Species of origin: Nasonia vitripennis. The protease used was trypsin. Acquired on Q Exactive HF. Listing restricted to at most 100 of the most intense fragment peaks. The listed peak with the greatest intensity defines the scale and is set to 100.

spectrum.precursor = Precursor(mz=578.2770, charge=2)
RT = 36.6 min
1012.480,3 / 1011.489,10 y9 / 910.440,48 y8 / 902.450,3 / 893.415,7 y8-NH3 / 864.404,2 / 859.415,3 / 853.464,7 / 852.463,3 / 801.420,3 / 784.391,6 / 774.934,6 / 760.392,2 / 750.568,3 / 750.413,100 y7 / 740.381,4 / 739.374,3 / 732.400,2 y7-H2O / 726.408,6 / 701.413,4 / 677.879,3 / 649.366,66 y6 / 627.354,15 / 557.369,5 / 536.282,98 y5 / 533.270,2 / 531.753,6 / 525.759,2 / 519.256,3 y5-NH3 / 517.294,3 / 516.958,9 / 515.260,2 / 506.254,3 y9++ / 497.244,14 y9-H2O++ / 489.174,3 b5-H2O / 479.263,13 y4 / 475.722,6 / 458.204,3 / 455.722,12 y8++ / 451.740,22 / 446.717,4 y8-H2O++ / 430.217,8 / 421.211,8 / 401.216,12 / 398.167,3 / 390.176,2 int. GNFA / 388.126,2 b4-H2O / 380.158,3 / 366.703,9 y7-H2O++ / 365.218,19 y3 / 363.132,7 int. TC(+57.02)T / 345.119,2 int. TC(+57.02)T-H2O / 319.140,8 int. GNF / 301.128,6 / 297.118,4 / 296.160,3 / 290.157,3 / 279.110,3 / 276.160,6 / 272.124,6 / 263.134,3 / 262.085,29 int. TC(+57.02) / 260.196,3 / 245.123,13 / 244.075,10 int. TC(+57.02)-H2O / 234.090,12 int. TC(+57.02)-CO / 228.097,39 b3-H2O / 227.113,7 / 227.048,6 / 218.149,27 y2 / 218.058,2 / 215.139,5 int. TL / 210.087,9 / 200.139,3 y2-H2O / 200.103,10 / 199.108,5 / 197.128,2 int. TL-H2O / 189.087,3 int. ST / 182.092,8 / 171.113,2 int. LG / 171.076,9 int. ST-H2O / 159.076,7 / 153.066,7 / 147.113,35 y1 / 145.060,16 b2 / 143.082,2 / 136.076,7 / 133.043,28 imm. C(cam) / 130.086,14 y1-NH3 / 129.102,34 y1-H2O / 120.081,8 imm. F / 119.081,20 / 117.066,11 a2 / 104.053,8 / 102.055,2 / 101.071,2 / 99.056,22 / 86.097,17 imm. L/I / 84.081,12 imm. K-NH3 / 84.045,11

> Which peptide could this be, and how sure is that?
GSTC(+57.02)TLGNFAK
Estimated probability: 99%
Alternative assignments: none in contention

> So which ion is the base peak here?
For m/z 750.413, the assignment is y7: the last 7 residues (TLGNFAK), charge 1+.

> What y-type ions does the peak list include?
y1, y2, y3, y4, y5, y6, y7, y8 and y9.

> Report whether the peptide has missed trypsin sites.
None present.